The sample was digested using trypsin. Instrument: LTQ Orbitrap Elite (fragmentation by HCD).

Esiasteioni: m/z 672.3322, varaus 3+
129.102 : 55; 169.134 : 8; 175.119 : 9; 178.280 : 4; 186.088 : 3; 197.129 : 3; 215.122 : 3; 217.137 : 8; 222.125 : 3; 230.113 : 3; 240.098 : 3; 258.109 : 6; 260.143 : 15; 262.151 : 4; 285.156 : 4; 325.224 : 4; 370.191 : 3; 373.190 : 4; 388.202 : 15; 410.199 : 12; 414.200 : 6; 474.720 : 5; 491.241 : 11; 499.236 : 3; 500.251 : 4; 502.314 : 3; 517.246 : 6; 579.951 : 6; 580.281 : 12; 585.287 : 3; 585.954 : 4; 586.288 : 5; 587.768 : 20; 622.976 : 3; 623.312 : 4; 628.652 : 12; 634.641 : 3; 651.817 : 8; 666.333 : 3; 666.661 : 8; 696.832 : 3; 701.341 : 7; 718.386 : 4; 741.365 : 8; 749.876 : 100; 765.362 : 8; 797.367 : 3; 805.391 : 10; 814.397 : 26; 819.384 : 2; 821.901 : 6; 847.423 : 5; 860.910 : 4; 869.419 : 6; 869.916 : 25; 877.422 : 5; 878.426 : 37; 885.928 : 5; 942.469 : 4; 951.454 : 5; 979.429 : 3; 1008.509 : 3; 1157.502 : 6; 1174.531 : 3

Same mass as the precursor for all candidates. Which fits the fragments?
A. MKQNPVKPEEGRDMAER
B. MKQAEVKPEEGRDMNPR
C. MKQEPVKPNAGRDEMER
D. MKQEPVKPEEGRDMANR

D

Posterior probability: 99%
Interpreted peaks: 749.88 [y13²⁺]; 878.43 [y15²⁺]; 814.40 [y14²⁺]; 869.92 [y15-NH3²⁺]; 587.77 [y10²⁺]; 260.14 [b2]; 388.20 [b3]; 410.20 [y7²⁺]; 628.65 [y16³⁺]; 491.24 [y4]; 805.39 [y14-H2O²⁺]; 175.12 [y1]; 169.13 [int(PV-CO)]; 666.66 [prec-NH3³⁺]; 741.37 [y13-NH3²⁺]; 651.82 [y11²⁺]; 517.25 [b4]; 869.42 [y15-H2O²⁺]; 1157.50 [y10-NH3]; 258.11 [int(QE)]; 586.29 [y15³⁺ 13C]; 474.72 [y8²⁺]; 942.47 [y16²⁺]; 325.22 [int(PVK)]; 585.95 [y15³⁺]; 197.13 [int(PV)]; 1174.53 [y10]; 666.33 [prec-H2O³⁺]; 230.11 [int(QE-CO)]; 186.09 [int(AN)]; 499.24 [b4-H2O]; 240.10 [int(QE-H2O)]; 370.19 [b3-H2O]; 819.38 [y7]